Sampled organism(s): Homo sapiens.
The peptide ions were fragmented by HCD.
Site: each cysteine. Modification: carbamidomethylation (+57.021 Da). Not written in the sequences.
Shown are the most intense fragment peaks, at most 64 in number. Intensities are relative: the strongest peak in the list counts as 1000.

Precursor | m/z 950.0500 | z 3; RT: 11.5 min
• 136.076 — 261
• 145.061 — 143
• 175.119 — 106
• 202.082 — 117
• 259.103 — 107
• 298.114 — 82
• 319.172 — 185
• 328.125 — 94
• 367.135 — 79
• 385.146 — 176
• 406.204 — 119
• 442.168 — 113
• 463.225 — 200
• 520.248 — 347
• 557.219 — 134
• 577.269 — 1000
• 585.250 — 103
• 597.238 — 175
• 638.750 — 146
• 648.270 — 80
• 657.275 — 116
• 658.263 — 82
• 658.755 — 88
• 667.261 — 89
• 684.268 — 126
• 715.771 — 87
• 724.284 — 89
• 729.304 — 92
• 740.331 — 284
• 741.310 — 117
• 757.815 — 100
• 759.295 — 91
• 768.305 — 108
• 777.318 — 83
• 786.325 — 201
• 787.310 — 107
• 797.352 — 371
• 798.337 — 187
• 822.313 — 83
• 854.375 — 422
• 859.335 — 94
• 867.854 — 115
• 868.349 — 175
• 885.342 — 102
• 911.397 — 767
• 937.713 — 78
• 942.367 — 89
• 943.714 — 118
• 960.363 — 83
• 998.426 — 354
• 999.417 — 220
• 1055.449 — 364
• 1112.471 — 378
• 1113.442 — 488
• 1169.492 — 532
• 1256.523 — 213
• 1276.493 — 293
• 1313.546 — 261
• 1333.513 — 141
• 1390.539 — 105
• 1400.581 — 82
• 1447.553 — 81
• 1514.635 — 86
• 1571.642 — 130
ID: SGGSGGGHSGGSGGNYGGGSGSGGGSGGGYGGGSGSR with an M+1 precursor 90%
Mods: none
Calculated mass: 2846.1221 Da
Protein match: Keratin, type I cytoskeletal 9 (KRT9, P35527)
Measured neutral mass: 2847.128 Da (M+1 peak)
Fragment matches: 136.076 [immonium Y], 145.061 [b2+], 175.119 [y1+], 202.082 [b3+], 259.103 [int(GGSG)], 319.172 [y3+], 328.125 [b5-H2O+], 385.146 [b6-H2O+], 406.204 [y4+], 442.168 [b7-H2O+], 463.225 [y5+], 520.248 [y6+], 557.219 [b15++], 577.269 [y7+], 585.250 [y15++], 597.238 [b8+], 638.750 [b16++], 648.270 [y17-H2O++], 657.275 [y17++], 667.261 [b17++], 684.268 [b9+], 715.771 [b19-NH3++], 724.284 [b19++], 729.304 [y19++], 740.331 [y8+], 757.815 [y20++], 777.318 [y21-H2O++], 786.325 [y21++], 787.310 [b21-H2O++], 797.352 [y9+], 854.375 [y10+], 859.335 [b23-H2O++], 867.854 [y22++], 868.349 [y22++ isotope], 885.342 [b12+], 911.397 [y11+], 942.367 [b13+], 943.714 [precursor-H2O+++], 960.363 [b26-NH3++], 998.426 [y12+], 1055.449 [y13+], 1112.471 [y14+], 1169.492 [y15+], 1256.523 [y16+], 1276.493 [b16+], 1313.546 [y17+], 1333.513 [b17+], 1390.539 [b18+], 1400.581 [y18+], 1447.553 [b19+], 1571.642 [y21+]